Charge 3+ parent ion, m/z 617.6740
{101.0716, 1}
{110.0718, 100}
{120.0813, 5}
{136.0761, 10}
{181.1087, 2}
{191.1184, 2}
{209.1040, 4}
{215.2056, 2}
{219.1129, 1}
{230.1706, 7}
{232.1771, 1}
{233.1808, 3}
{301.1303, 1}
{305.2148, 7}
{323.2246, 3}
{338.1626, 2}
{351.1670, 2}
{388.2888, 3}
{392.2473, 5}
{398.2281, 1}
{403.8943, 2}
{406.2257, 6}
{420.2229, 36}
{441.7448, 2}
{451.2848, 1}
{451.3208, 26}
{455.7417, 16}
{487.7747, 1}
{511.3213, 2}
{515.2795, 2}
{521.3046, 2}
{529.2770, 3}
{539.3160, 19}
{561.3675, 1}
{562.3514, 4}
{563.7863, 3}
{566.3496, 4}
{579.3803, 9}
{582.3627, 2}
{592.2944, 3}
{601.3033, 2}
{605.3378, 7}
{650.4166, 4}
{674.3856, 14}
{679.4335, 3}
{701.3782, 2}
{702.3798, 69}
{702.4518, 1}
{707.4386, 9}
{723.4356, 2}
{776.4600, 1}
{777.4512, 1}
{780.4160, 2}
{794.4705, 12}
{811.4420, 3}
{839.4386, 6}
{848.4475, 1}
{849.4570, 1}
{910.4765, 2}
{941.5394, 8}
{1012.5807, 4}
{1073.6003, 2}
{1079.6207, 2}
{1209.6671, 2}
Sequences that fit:
  (+304.21)-SFYHAFSGAQK(+304.21), confident
Bonds covered: 10 of 10 | Observed mass: 1850.000 Da | Termini: one end was not made by the enzyme
Peak annotations:
{101.0716, 1} "immonium Q"
{110.0718, 100} "immonium H"
{120.0813, 5} "immonium F"
{136.0761, 10} "immonium Y"
{181.1087, 2} "int HA-CO"
{191.1184, 2} "int AF-CO"
{209.1040, 4} "int HA"
{215.2056, 2} "?"
{219.1129, 1} "int AF"
{230.1706, 7} "?"
{232.1771, 1} "?"
{233.1808, 3} "?"
{301.1303, 1} "int YH"
{305.2148, 7} "whole tag"
{323.2246, 3} "?"
{338.1626, 2} "?"
{351.1670, 2} "?"
{388.2888, 3} "?"
{392.2473, 5} "b1"
{398.2281, 1} "?"
{403.8943, 2} "?"
{406.2257, 6} "?"
{420.2229, 36} "b4++"
{441.7448, 2} "?"
{451.2848, 1} "?"
{451.3208, 26} "y1"
{455.7417, 16} "b5++"
{487.7747, 1} "?"
{511.3213, 2} "a2"
{515.2795, 2} "?"
{521.3046, 2} "b2-H2O"
{529.2770, 3} "b6++"
{539.3160, 19} "b2"
{561.3675, 1} "y2-H2O"
{562.3514, 4} "y2-NH3"
{563.7863, 3} "b7-H2O++"
{566.3496, 4} "?"
{579.3803, 9} "y2"
{582.3627, 2} "?"
{592.2944, 3} "b8-H2O++"
{601.3033, 2} "b8++"
{605.3378, 7} "?"
{650.4166, 4} "y3"
{674.3856, 14} "a3"
{679.4335, 3} "?"
{701.3782, 2} "?"
{702.3798, 69} "b3"
{702.4518, 1} "?"
{707.4386, 9} "y4"
{723.4356, 2} "?"
{776.4600, 1} "y5-H2O"
{777.4512, 1} "y5-NH3"
{780.4160, 2} "?"
{794.4705, 12} "y5"
{811.4420, 3} "a4"
{839.4386, 6} "b4"
{848.4475, 1} "?"
{849.4570, 1} "?"
{910.4765, 2} "b5"
{941.5394, 8} "y6"
{1012.5807, 4} "y7"
{1073.6003, 2} "?"
{1079.6207, 2} "?"
{1209.6671, 2} "?"

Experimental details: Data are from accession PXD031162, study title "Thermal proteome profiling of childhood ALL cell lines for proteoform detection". Sample from Homo sapiens. The sample: material: cells; health: childhood B cell precursor acute lymphoblastic leukemia; extract: soluble protein after heat treatment; fraction: 56. enzyme=trypsin. Spectra were acquired by HCD fragmentation; the instrument was Q Exactive HF.